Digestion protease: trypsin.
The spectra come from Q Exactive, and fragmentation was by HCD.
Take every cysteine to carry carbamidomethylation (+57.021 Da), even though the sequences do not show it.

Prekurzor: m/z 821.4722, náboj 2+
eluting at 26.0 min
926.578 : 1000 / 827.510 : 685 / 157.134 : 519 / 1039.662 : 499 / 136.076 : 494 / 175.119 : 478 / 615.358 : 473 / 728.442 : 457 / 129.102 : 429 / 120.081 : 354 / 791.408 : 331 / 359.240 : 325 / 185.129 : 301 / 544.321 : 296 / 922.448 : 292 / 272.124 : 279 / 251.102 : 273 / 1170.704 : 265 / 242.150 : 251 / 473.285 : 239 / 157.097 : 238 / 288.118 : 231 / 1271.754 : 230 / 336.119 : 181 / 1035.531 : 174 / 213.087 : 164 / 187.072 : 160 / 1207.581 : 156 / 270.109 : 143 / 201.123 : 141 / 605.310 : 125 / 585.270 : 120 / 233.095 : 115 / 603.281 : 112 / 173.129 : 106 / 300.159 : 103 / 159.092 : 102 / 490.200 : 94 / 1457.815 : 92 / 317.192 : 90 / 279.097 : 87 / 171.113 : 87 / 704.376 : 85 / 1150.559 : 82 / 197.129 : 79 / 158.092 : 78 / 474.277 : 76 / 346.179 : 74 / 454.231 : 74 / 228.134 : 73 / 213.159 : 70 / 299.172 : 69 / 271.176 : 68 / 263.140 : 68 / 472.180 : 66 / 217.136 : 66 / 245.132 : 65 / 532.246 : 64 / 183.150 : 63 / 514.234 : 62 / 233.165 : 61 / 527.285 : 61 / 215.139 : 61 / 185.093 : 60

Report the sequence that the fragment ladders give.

Precursor m/z 821.4722 at 2+ works out to 1640.930 Da neutral mass.

y series (read from the C-terminus; start 19.018, water plus a proton):
y1 175.119: +156.101 = R
y3 317.192: +142.073 = maybe A + A
y 473.285: +156.093 = maybe R, or G + V; order not shown
y 544.321: +71.036 = A
y 615.358: +71.037 = A
y 728.442: +113.084 = L/I
y 827.510: +99.068 = V
y 926.578: +99.068 = V
y 1039.662: +113.084 = L/I
y 1170.704: +131.042 = M
y 1271.754: +101.050 = T
y 1457.815: +186.061 = maybe W, or A + D, or E + G; order not shown
From the last y ion to the whole peptide (MH+): 184.12 = maybe A + L/I; order not shown

b series, N-terminal residue first, counted from a proton (1.007):
b2 185.129: +184.122 = maybe A + L/I; order not shown
b3 242.150: +57.021 = G
b 603.281: +361.131 = a gap that this step does not resolve

Between the cleavages of b 242.150 and y 1271.754, by the precursor mass: 129.04 = E

So far the sequence reads <gap 184.122>GETMLVVLAA<gap 156.093><gap 142.073>R, with masses in place of the unread parts. L = Leu or Ile.

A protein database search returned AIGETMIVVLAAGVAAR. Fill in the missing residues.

Gap 184.122 -> AI (184.121)
Gap 156.093 -> GV (156.090)
Gap 142.073 -> AA (142.074)
The whole peptide comes to 1640.928 Da, against 1640.930 measured.

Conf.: very high, 99%
Annotated peaks:
ion	m/z
int. GV-CO	129.102
int. GV	157.097
a2	157.134
y1-NH3	158.092
int. IG	171.113
y1	175.119
b2	185.129
int. GE	187.072
int. IV	213.159
int. MI-CO	217.136
int. AGV	228.134
int. TM	233.095
b3	242.150
int. MI	245.132
int. GET-H2O	270.109
int. GET	288.118
int. AAGV	299.172
y3	317.192
int. TMI	346.179
b5-H2O	454.231
y5	473.285
y6	544.321
b6-H2O	585.270
b6	603.281
y7	615.358
y8	728.442
y9	827.510
y10	926.578
y11	1039.662
y12	1170.704
y13	1271.754
y15	1457.815